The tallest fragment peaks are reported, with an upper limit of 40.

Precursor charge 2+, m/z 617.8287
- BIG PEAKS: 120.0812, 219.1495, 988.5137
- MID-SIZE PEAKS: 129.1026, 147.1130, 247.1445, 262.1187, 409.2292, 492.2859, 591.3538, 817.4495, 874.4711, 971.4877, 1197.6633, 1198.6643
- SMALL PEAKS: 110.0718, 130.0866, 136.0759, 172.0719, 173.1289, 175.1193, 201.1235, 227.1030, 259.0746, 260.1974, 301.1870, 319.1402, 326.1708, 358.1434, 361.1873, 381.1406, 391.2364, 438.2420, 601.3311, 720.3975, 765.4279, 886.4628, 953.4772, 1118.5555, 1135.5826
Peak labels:
mz,ion
147.1130,y(1) +K
260.1974,y(2) +L
391.2364,y(3) +M
492.2859,y(4) +T
591.3538,y(5) +V
720.3975,y(6) +E
817.4495,y(7) +P
409.2292,y(7)++
874.4711,y(8) +G
988.5137,y(9) +N
1135.5826,y(10) +F
247.1445,b(2) +VF
361.1873,b(3) +N
129.1026,y(1)-H2O
130.0866,y(1)-NH3
971.4877,y(9)-NH3
1118.5555,y(10)-NH3
219.1495,a(2)
172.0719,int. NG
173.1289,int. VT-CO
201.1235,int. VT
227.1030,int. PE
262.1187,int. FN
319.1402,int. FNG
326.1708,int. PEV
120.0812,Imm-F
First choice: VFNGPEVTMLK
Assignment confidence: secure
Alternative assignments: nothing close
PTMs: none
Monoisotopic mass: 1233.6427 Da
Precursor mass error: +0.1 ppm
Cleavages seen: 10 of 10
Protein: Neutral alpha-glucosidase AB (GANAB, Q14697)
Position in protein: 548-558
Protein's organism: Homo sapiens
Order not fixed by the main ion series: none

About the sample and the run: The sample derives from Homo sapiens. Experimental condition: material: bladder tissue; method: LC-MS/MS, Q Exactive HF. Fragmentation used: HCD.